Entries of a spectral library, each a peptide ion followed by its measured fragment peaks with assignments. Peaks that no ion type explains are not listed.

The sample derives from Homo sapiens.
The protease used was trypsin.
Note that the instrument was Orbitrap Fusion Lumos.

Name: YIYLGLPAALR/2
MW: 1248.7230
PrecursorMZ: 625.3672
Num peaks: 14
136.075 58 immonium Y
175.118 13 y1
249.159 95 a2
277.154 59 b2
334.175 13 internal YLG
353.215 3 internal LPAA
440.218 19 b3
447.259 5 internal IYLG
510.305 7 y5-NH3
527.329 48 y5
640.411 10 y6
697.435 95 y7
810.517 42 y8
973.579 100 y9
Match confidence: 99%

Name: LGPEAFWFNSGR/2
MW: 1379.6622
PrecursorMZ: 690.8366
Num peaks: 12
120.080 65 immonium F
159.091 17 immonium W
175.119 35 y1
284.123 19 internal GPE
298.140 42 internal PEA
433.212 25 y4
580.283 51 y5
605.786 33 y10++
766.361 90 y6
913.428 100 y7
984.467 90 y8
1113.508 29 y9
Match confidence: 99%

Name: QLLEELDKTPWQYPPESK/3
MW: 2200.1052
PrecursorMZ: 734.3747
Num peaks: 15
214.154 46 a2
224.139 11 b2-H2O
234.143 19 y2
242.150 12 b2
412.198 12 internal PWQ
460.240 27 y4
557.292 100 y5
566.275 11 y9++
720.350 20 y6
728.372 18 p-H2O+++
831.391 18 y7-NH3
848.420 13 y7
923.943 13 y15++
1034.498 14 y8
1131.543 37 y9
Match confidence: 99%